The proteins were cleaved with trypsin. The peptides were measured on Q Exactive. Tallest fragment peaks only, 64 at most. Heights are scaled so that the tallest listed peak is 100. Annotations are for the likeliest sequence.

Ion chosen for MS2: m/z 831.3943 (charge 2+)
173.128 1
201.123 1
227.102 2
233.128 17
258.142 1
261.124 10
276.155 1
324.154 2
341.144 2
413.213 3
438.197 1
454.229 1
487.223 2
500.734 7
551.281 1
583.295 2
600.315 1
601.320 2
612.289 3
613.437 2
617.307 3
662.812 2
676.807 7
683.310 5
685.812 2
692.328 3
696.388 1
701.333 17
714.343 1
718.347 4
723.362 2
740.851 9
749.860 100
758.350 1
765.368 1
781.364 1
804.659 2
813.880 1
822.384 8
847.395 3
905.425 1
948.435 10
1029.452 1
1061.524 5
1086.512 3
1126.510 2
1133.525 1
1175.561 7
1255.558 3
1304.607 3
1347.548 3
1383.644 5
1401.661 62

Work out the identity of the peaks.
276.155 [y2] | 413.213 [y3] | 617.307 [y5] | 718.347 [y6] | 847.395 [y7] | 948.435 [y8] | 1061.524 [y9] | 1175.561 [y10] | 1304.607 [y11] | 1401.661 [y12] | 701.333 [y12 2+] | 749.860 [y13 2+] | 261.124 [b2] | 487.223 [b4] | 714.343 [b6] | 758.350 [b13 2+] | 258.142 [y2-H2O] | 1383.644 [y12-H2O] | 692.328 [y12-H2O 2+] | 740.851 [y13-H2O 2+] | 233.128 [a2] | 822.384 [parent-H2O 2+] | 227.102 [internal PE] | 324.154 [internal PPE] | 341.144 [internal PEN] | 438.197 [internal PPEN] | 454.229 [internal PENL] | 551.281 [internal PPENL]

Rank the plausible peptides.
YPPENLTETGFHEK (99%)

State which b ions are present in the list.
b2, b4, b6 and b13.